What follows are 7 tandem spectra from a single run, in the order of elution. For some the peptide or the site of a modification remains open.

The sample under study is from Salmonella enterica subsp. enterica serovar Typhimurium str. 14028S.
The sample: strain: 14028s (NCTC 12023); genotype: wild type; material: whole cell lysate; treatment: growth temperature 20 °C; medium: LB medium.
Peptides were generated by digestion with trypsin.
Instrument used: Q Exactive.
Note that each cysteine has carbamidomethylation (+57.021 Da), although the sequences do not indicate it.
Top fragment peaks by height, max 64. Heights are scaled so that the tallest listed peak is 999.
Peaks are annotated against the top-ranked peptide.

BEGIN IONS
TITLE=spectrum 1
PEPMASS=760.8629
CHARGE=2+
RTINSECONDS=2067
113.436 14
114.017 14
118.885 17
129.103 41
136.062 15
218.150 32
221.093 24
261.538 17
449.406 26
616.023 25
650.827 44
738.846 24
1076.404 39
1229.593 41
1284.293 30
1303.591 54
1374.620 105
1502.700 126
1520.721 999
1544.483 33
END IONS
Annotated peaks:
ion	m/z
y1-H2O	129.103
y2	218.150
b10	1303.591
b11	1374.620
precursor	1520.721
ID: KTDQQLHEYCAK (low, 60%); or something unlisted (low, 40%)

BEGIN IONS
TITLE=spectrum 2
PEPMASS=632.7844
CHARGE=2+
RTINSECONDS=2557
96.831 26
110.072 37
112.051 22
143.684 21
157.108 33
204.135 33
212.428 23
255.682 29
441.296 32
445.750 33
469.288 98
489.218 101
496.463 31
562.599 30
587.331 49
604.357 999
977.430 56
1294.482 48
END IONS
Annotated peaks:
ion	m/z
imm. H	110.072
y2	204.135
y9²⁺	489.218
y9	977.430
ID: TWHDYEASAGK (low, 60%); or something unlisted (low, 40%)

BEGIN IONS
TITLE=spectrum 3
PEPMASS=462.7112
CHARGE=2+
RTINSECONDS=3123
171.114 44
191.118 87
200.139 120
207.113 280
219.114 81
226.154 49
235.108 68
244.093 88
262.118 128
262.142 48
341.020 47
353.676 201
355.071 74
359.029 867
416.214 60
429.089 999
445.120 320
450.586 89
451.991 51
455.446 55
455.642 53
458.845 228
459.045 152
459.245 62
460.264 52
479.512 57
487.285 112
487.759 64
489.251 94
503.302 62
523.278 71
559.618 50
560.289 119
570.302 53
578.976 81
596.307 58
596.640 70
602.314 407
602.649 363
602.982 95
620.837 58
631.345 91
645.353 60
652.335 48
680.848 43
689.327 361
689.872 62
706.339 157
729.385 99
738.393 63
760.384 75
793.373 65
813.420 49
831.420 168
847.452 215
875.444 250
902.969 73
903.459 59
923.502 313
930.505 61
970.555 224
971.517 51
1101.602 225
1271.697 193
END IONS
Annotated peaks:
ion	m/z
y2	262.142
y6²⁺	353.676
y6-NH3	689.327
y6	706.339
y7	793.373
ID: MSPEAFDK (high, 90%)

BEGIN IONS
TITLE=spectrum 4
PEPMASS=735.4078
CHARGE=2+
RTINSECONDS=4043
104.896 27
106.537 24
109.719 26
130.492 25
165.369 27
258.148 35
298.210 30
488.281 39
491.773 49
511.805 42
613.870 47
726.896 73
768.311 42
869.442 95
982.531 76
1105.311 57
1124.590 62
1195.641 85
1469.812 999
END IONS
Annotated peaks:
ion	m/z
y2-NH3	258.148
int. ALI	298.210
y5	488.281
b9²⁺	491.773
y12²⁺	613.870
precursor-NH3²⁺	726.896
b8	869.442
b9	982.531
b11	1124.590
b12	1195.641
precursor	1469.812
ID: NEVRDAALIAAAQK (high, 90%)

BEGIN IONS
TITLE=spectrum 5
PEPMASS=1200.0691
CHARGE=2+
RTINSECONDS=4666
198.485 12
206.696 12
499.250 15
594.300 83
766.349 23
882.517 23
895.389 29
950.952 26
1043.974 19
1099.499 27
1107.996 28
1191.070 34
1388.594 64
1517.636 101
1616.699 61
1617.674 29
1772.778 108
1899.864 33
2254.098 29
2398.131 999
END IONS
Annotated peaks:
ion	m/z
b5	499.250
y5	594.300
y7	766.349
b9	882.517
y8	895.389
y17²⁺	950.952
y19²⁺	1043.974
y20-NH3²⁺	1099.499
y20²⁺	1107.996
precursor-H2O²⁺	1191.070
y12	1388.594
y13	1517.636
y14	1616.699
y16	1772.778
ID: ALQGEKGVVECAYVEGDGQYAR (high, 90%)

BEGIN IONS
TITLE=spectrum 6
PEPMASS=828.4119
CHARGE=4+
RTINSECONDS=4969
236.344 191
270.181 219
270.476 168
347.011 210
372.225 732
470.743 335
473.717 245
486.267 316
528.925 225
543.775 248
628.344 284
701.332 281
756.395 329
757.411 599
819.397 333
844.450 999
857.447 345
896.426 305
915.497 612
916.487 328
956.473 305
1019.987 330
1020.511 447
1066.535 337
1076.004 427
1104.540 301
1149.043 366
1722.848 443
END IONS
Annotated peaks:
ion	m/z
y3	372.225
b10-H2O²⁺	470.743
y4	486.267
b11²⁺	543.775
b6	628.344
b14²⁺	701.332
b8	756.395
y7	757.411
y8	844.450
b9	857.447
y9	915.497
b19-H2O²⁺	956.473
y19²⁺	1019.987
y21-NH3²⁺	1104.540
b22²⁺	1149.043
ID: SSRVPTGATTQDAEVDDAKYGFVASGTLNPQK (high, 90%)

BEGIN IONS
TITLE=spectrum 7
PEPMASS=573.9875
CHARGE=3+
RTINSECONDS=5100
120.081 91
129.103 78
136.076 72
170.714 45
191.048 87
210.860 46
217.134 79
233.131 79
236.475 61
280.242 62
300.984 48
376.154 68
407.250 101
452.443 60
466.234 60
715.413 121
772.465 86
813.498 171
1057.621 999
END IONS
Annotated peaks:
ion	m/z
imm. F	120.081
imm. Y	136.076
y7²⁺	407.250
y7	813.498
y9	1057.621
ID: GSIEYIPFPDKLKGR (low, 60%); or something unlisted (low, 40%)